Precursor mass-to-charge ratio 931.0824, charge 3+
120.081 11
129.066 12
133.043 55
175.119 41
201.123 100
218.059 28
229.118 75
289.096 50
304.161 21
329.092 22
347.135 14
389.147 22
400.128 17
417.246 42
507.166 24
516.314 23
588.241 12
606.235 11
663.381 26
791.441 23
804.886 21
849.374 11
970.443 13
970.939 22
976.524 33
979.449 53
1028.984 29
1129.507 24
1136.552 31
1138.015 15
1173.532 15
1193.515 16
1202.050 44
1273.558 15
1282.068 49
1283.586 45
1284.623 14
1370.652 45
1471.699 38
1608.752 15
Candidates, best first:
#1 VEC[Carbamidomethyl]GAW[Dioxidation]VGYEHTSFC[Carbamidomethyl]GQQFVLER: high, 90%
Mods: carbamidomethylation on C3, dioxidation on W6 and carbamidomethylation on C15; Calculated monoisotopic mass: 2790.2166 Da; Error: +3.1 ppm; Matched intensity: 87%; Bond coverage: 17 of 22; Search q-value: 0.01; Species: Bos taurus; Neutral mass: 2790.225 Da; Order not fixed by the main ion series: V1-E2, G8-E10, S13-F14, G16-Q17
Peak identities: [(120.081, "immonium F"), (129.066, "internal-GA"), (133.043, "immonium C(cam)"), (175.119, "y1"), (201.123, "a2"), (218.059, "internal-C[Carbamidomethyl]G"), (229.118, "b2"), (289.096, "internal-C[Carbamidomethyl]GA"), (304.161, "y2"), (347.135, "internal-GAW[Dioxidation]"), (389.147, "b3"), (417.246, "y3"), (507.166, "internal-C[Carbamidomethyl]GAW[Dioxidation]"), (516.314, "y4"), (663.381, "y5"), (791.441, "y6"), (804.886, "y13++"), (970.443, "y16-H2O++"), (970.939, "y16-NH3++"), (976.524, "y8"), (979.449, "y16++"), (1028.984, "y17++"), (1129.507, "y18-NH3++"), (1136.552, "y9"), (1138.015, "y18++"), (1173.532, "y19++"), (1202.050, "y20++"), (1273.558, "y21-NH3++"), (1282.068, "y21++"), (1370.652, "y11"), (1471.699, "y12"), (1608.752, "y13")]

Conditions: Organism: Bos taurus. The study characterises proteins that may form the extracellular diffusion barrier in the bovine lens. Three regions of the lens cortex, defined by dye penetration, were isolated by laser capture microdissection. Soluble and insoluble protein fractions from each region were compared by quantitative proteomics. Recorded for this sample: material: lens cortex (laser capture microdissected). The digesting enzyme was trypsin. Run on Q Exactive Plus, fragmented with HCD.